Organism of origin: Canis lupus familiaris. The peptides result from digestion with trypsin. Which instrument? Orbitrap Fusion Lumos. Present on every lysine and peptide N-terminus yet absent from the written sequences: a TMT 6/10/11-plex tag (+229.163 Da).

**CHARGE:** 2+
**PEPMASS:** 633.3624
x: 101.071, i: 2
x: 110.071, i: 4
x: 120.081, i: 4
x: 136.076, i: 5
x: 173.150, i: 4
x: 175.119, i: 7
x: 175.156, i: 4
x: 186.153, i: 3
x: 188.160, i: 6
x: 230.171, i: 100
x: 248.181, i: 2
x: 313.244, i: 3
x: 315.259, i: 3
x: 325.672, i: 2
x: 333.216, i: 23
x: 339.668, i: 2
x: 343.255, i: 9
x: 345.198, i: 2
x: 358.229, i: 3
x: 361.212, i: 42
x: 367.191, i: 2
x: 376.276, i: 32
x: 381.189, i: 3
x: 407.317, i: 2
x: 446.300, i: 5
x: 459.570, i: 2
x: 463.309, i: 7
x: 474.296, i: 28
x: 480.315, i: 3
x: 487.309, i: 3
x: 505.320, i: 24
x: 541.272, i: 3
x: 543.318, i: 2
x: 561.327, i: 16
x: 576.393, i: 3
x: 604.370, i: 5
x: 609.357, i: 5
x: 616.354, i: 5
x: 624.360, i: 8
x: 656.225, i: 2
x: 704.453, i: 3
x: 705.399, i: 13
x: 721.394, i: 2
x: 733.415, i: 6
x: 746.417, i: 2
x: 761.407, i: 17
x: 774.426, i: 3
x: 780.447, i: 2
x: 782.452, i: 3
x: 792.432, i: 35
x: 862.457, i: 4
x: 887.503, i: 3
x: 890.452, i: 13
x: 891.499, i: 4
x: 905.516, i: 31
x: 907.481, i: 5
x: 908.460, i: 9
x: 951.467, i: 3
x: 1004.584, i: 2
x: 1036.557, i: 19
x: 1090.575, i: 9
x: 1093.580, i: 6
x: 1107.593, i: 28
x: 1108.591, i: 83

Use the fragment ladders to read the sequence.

Precursor: m/z 633.3624; charge: 2+; neutral mass: 1264.710 Da.

The y ions, taken from the C-terminus, build up from water plus a proton (19.018):
y1 376.276: +357.258 = K(+229.16)
y2 505.320: +129.044 = E
y4 705.399: +200.079 = maybe A + E, or C + P; order not shown
y5 792.432: +87.033 = S
y6 905.516: +113.084 = L/I
Subtract the last y ion from the whole peptide (MH+): 360.20 = M with the terminal +229.16

Reading from the N-terminal end, the b series starts at a proton (1.007):
b1 361.212: +360.205 = M with the terminal +229.16
b2 474.296: +113.084 = L/I
b3 561.327: +87.031 = S
b5 761.407: +200.080 = maybe A + E, or C + P; order not shown
b6 890.452: +129.045 = E
Subtracting water and the last b ion from MH+: 357.25 = K(+229.16)

These steps get as far as MLS(200.080 Da)EK, leaving the gaps open. Any L could be I.

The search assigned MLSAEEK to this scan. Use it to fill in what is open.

200.080 = AE (calculated 200.080)
Its calculated mass is 1264.710 Da, and the precursor gives 1264.710.

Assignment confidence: probable, 95%
Peaks accounted for:
cleaved tag: 230.171
a1: 333.216
b1: 361.212
y1: 376.276
a2: 446.300
b2: 474.296
y2-H2O: 487.309
y2: 505.320
b3-H2O: 543.318
b3: 561.327
y3-H2O: 616.354
p-H2O 2+: 624.360
y4: 705.399
a5: 733.415
b5: 761.407
y5-H2O: 774.426
y5: 792.432
a6: 862.457
y6-H2O: 887.503
b6: 890.452
y6: 905.516